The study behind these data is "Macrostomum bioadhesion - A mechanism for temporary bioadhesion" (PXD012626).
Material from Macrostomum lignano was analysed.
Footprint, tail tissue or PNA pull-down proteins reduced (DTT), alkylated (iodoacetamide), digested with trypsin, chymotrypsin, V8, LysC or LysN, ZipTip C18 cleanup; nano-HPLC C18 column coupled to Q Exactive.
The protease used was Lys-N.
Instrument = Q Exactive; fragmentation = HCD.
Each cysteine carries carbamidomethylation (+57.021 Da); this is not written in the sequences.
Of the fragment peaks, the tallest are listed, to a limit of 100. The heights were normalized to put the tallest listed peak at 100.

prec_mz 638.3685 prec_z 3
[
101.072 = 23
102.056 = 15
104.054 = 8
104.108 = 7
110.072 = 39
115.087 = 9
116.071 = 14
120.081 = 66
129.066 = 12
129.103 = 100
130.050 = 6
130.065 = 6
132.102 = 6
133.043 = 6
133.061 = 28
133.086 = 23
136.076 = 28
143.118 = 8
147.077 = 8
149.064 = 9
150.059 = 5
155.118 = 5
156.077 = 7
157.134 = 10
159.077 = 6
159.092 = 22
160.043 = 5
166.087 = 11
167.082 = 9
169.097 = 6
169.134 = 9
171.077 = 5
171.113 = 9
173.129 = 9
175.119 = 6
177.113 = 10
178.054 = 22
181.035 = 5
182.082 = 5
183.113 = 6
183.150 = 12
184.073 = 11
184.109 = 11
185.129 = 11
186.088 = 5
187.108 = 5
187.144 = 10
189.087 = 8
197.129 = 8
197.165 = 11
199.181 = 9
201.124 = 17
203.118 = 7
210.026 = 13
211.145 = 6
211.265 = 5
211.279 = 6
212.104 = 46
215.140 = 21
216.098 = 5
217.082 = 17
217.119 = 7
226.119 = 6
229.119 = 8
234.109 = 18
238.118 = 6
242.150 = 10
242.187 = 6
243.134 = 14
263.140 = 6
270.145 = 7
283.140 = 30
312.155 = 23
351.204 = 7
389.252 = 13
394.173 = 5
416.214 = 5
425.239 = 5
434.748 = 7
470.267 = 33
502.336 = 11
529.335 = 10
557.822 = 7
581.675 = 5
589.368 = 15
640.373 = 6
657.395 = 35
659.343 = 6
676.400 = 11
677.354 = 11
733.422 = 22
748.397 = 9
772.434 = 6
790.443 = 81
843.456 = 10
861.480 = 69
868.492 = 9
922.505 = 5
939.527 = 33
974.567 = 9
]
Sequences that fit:
- KLSSIQPNALAGGSSLTRL 0.99
Modified residues: none
Formula: C82H145N25O27
Precursor mass error: +5.0 ppm
Matched intensity: 32%
Backbone bonds with an ion: 13 of 18
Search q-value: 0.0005
Specificity: one end was not made by the enzyme
Order not fixed by the main ion series: K1-L2, S3-I5, P7-N8, T17-R18
Peaks accounted for: imm. Q at 101.072 | y1 at 132.102 | int(AGG) at 186.088 | int(LAG) at 242.150 | b2 at 242.187 | int(PNA) at 283.140 | y3 at 389.252 | int(SSIQ) at 416.214 | b8++ at 434.748 | b9++ at 470.267 | y4 at 502.336 | b5 at 529.335 | y5 at 589.368 | b6-NH3 at 640.373 | b6 at 657.395 | y6 at 676.400 | y7 at 733.422 | y8-H2O at 772.434 | y8 at 790.443 | y9 at 861.480 | b8 at 868.492 | b9-NH3 at 922.505 | b9 at 939.527 | y10 at 974.567